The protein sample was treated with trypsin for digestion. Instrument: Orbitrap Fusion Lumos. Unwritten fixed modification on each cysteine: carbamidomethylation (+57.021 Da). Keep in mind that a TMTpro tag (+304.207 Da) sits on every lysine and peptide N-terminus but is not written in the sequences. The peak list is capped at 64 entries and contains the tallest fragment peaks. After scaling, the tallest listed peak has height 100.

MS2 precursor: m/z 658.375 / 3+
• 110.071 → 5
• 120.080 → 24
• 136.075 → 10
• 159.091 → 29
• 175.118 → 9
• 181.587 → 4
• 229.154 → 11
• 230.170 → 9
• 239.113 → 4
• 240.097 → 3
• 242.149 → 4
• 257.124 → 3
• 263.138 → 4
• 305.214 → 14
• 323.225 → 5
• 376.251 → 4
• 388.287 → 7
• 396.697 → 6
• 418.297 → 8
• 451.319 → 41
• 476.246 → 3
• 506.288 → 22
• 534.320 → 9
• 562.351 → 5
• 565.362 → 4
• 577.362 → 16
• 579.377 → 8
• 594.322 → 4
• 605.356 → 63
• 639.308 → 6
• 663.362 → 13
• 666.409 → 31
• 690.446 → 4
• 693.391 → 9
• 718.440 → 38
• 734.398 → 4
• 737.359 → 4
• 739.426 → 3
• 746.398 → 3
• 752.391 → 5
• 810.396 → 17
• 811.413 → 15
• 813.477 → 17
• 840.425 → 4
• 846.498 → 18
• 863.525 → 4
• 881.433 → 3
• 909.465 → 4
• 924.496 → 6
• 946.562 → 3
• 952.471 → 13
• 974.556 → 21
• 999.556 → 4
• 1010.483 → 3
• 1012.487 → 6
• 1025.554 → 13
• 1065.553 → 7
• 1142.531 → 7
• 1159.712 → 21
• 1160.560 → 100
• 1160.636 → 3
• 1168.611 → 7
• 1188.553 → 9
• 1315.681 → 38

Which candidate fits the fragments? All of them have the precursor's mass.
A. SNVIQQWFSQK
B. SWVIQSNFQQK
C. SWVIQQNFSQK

A, i.e. SNVIQQWFSQK. Matches among the b and y ions: 11 for A, 2 for B and 5 for C.

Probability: 0.99
Fragment assignments:
| m/z | ion |
|---|---|
| 120.080 | imm. F |
| 159.091 | imm. W |
| 242.149 | int IQ |
| 257.124 | int QQ |
| 305.214 | whole tag |
| 451.319 | y1 |
| 506.288 | b2 |
| 562.351 | y2-17 |
| 577.362 | a3 |
| 579.377 | y2 |
| 605.356 | b3 |
| 666.409 | y3 |
| 690.446 | a4 |
| 718.440 | b4 |
| 813.477 | y4 |
| 846.498 | b5 |
| 946.562 | a6 |
| 974.556 | b6 |
| 999.556 | y5 |
| 1160.636 | b7 |